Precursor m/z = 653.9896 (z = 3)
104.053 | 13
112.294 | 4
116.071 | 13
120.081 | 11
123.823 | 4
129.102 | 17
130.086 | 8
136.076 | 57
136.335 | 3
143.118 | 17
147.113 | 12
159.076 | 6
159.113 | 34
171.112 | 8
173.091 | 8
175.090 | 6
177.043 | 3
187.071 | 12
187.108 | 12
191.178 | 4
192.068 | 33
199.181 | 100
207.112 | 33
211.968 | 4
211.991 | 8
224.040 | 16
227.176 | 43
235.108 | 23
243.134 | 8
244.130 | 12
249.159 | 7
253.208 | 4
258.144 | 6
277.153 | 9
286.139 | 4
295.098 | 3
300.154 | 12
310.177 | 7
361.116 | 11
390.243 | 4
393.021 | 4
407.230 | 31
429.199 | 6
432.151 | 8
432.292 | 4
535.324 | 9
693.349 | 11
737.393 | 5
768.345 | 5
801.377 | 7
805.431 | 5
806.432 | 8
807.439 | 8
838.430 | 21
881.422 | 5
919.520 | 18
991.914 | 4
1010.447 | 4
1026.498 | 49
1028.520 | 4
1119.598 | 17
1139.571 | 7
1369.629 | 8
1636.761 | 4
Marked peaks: y1 = 147.113; y2 = 310.177; y3 = 407.230; y4 = 535.324; y6 = 737.393; y7 = 838.430; y9 = 1026.498; y10 = 1139.571; b2 = 227.176; b3 = 390.243; y1-H2O = 129.102; y1-NH3 = 130.086; a2 = 199.181; internal-LG-CO = 143.118; internal-LG = 171.112; internal-YA-CO = 207.112; internal-YA = 235.108; internal-DK = 244.130; internal-LY-CO = 249.159; internal-LY = 277.153; internal-DLG = 286.139; internal-MND = 361.116; immonium M = 104.053; immonium Y = 136.076
Leading candidate: ILYAMNDLGMTSDKPYK, 0.99
Calculated mass: 1958.9482 Da | Matched intensity: 60% | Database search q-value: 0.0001 | Protein: DNA gyrase subunit A (gyrA, P05653) | Protein's organism: Bacillus subtilis | Order taken from the database: A4-D7, G9-M10, S12-D13

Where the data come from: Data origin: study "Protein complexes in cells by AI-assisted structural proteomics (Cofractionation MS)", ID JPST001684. Organism(s): Bacillus subtilis subsp. subtilis str. 168. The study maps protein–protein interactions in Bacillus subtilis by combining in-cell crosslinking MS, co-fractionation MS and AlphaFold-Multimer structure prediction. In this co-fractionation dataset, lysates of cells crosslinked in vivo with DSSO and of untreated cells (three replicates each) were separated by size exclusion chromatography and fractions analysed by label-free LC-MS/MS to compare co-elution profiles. The sample: strain: 168. The protease used was trypsin. Acquisition was done on Q Exactive.